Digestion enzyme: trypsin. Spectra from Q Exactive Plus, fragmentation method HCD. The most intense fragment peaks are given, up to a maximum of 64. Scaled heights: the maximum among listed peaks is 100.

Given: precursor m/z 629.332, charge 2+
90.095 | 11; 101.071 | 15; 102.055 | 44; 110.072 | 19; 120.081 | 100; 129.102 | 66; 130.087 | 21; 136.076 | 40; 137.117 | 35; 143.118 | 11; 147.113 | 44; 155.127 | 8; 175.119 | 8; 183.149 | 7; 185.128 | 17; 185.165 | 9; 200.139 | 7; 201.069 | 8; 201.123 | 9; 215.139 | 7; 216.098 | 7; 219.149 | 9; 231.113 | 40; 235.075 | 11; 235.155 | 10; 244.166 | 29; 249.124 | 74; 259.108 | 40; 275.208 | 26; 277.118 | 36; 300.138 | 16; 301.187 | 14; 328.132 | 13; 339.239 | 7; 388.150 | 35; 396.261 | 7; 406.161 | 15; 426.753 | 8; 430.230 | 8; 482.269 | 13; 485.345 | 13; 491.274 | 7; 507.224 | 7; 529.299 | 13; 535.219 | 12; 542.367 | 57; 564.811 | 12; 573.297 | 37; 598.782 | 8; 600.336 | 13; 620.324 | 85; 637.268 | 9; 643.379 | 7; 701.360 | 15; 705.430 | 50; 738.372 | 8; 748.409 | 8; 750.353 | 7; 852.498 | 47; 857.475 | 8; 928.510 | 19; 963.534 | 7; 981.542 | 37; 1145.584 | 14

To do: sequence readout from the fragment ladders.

Precursor m/z 629.332 at 2+ works out to 1256.649 Da neutral mass.

y ladder (C-terminus first), start = water + proton (19.018):
y1 147.113: +128.095 = K
y2 275.208: +128.095 = K
y4 485.345: +210.137 = a gap, perhaps L/I + P
y5 542.367: +57.022 = G
y6 705.430: +163.063 = Y
y7 852.498: +147.068 = F
y8 981.542: +129.044 = E
Step from the last y ion to MH+: 276.11 = a gap, perhaps E + F

b series, read from the N-terminus, starting from a proton (1.007):
b2 277.118: +276.111 = a gap, perhaps E + F
b3 406.161: +129.043 = E

Sequence with mass gaps: [276.111]EFYG[210.137]KK.

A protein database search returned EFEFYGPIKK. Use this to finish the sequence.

276.111 = EF (calculated 276.111)
210.137 = PI (calculated 210.137)
Whole peptide: calculated 1256.644 Da, measured 1256.649.

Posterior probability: 99%
Annotation:
| m/z | ion |
|---|---|
| 120.081 | imm(F) |
| 620.324 | precursor-H2O²⁺ |
| 249.124 | a2 |
| 129.102 | y1-H2O |
| 542.367 | y5 |
| 705.430 | y6 |
| 852.498 | y7 |
| 102.055 | a1 |
| 147.113 | y1 |
| 136.076 | imm(Y) |
| 259.108 | b2-H2O |
| 981.542 | y8 |
| 277.118 | b2 |
| 388.150 | b3-H2O |
| 275.208 | y2 |
| 130.087 | y1-NH3 |
| 406.161 | b3 |
| 482.269 | y8-H2O²⁺ |
| 485.345 | y4 |
| 564.811 | y9²⁺ |
| 535.219 | b4-H2O |
| 426.753 | y7²⁺ |
| 396.261 | internal GPIK |
| 339.239 | internal PIK |
| 491.274 | y8²⁺ |
| 963.534 | y8-H2O |